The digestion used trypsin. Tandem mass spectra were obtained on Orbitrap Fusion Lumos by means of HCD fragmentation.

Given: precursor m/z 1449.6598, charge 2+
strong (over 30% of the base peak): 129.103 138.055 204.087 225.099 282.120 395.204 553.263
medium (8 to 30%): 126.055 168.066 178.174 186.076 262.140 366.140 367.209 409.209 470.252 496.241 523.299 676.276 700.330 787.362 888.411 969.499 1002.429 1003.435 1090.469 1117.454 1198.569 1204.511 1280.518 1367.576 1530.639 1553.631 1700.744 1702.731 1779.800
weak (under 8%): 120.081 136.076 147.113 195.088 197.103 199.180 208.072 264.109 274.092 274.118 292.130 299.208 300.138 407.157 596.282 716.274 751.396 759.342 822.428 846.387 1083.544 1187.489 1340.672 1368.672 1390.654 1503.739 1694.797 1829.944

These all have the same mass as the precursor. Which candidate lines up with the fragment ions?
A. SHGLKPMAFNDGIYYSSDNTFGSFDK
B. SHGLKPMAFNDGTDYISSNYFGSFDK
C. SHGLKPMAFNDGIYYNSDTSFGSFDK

Answer: C
Matched b and y fragment ions: 21 for A, 16 for B and 25 for C.

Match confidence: 99%
Annotated peaks: 120.081 [imm. F] | 129.103 [y1-H2O+] | 136.076 [imm. Y] | 147.113 [y1+] | 195.088 [internal HG] | 197.103 [a2+] | 225.099 [b2+] | 262.140 [y2+] | 264.109 [b3-H2O+] | 274.118 [internal SFG-H2O] | 282.120 [b3+] | 292.130 [internal SFG] | 299.208 [internal GLK] | 300.138 [internal PMA] | 367.209 [a4+] | 395.204 [b4+] | 407.157 [internal GSFD] | 409.209 [y3+] | 496.241 [y4+] | 523.299 [b5+] | 553.263 [y5+] | 676.276 [internal PMAFND] | 700.330 [y6+] | 751.396 [b7+] | 787.362 [y7+] | 822.428 [b8+] | 888.411 [y8+] | 969.499 [b9+] | 1003.435 [y9+] | 1083.544 [b10+] | 1090.469 [y10+] | 1187.489 [y11-NH3+] | 1198.569 [b11+] | 1204.511 [y11+] | 1340.672 [a13+] | 1367.576 [y12+] | 1368.672 [b13+] | 1530.639 [y13+] | 1694.797 [b15+] | 1700.744 [y15+]